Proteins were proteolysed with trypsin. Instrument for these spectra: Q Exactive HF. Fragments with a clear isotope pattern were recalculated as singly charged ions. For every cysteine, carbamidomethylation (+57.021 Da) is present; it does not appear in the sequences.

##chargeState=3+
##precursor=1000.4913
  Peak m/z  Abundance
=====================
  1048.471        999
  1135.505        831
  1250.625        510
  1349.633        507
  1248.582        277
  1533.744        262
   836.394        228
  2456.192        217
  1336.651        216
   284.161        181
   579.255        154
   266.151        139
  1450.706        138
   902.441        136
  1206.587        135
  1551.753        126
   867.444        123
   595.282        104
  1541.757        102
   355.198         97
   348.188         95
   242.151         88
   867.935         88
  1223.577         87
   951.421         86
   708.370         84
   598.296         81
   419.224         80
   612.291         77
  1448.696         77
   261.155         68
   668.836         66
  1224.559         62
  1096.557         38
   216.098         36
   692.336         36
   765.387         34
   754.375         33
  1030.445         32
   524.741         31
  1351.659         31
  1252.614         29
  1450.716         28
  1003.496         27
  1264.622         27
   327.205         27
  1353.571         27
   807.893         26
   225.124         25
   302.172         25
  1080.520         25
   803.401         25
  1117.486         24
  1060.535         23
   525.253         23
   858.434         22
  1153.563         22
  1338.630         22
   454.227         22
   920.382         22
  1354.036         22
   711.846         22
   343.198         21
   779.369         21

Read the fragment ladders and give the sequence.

The precursor appears at m/z 1000.4913 with charge 3+; its neutral mass is 2998.452 Da.

From a start of water plus a proton (19.018), the y ions read from the C-terminal end:
y ion 261.155: +242.137 = perhaps E + L/I, or K + N (order unknown)
y ion 348.188: +87.033 = S
y ion 419.224: +71.036 = A
y ion 579.255: +160.031 = C(+57.02)
y ion 692.336: +113.081 = L/I
y ion 779.369: +87.033 = S
y ion 836.394: +57.025 = G
y ion 951.421: +115.027 = D
y ion 1048.471: +97.050 = P
y ion 1135.505: +87.034 = S
y ion 1248.582: +113.077 = L/I
y ion 1349.633: +101.051 = T
y ion 1448.696: +99.063 = V
Beyond the last y ion, up to the whole peptide (MH+): 1550.76 = a gap, left open

Take a proton (1.007) as the start and read the b series from the N-terminus:
b2 242.151: +241.144 = perhaps L/I + Q (order unknown)
b3 343.198: +101.047 = T
b5 595.282: +252.084 = perhaps D + H (order unknown)
b6 708.370: +113.088 = L/I
b7 765.387: +57.017 = G
b8 902.441: +137.054 = H
b9 1003.496: +101.055 = T
b11 1223.577: +220.081 = perhaps G + Y (order unknown)
b12 1336.651: +113.074 = L/I
b13 1450.706: +114.055 = N
b14 1551.753: +101.047 = T

Reading, N- to C-terminus: <241.144>T<252.084>LGHT<220.081>LNTVTLSPDGSLCAS<242.137> (unresolved stretches are given as masses). Each L may be isoleucine.

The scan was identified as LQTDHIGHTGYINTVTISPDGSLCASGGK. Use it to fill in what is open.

LQ accounts for the 241.144 gap (calc. 241.143).
DH accounts for the 252.084 gap (calc. 252.086).
GY accounts for the 220.081 gap (calc. 220.085).
GGK accounts for the 242.137 gap (calc. 242.138).
Its calculated mass is 2998.445 Da, and the precursor gives 2998.452.

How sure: high, 99%
What each peak is: 1048.471 (y11), 1135.505 (y12), 1349.633 (y14), 1248.582 (y13), 1533.744 (b14-18), 836.394 (y9), 1336.651 (b12), 284.161 (TVT-18 internal), 579.255 (y6), 1450.706 (b13), 902.441 (b8), 1551.753 (b14), 867.444 (b16-18^2+), 595.282 (b5), 348.188 (y4), 242.151 (b2), 867.935 (b16-17^2+), 1223.577 (b11), 951.421 (y10), 708.370 (b6), 419.224 (y5), 612.291 (b11^2+), 1448.696 (y15), 261.155 (y3), 668.836 (b12^2+), 216.098 (NT internal), 692.336 (y7), 765.387 (b7), 524.741 (y11^2+), 1003.496 (b9), 225.124 (b2-17), 302.172 (TVT internal), 1117.486 (y12-18), 343.198 (b3), 779.369 (y8)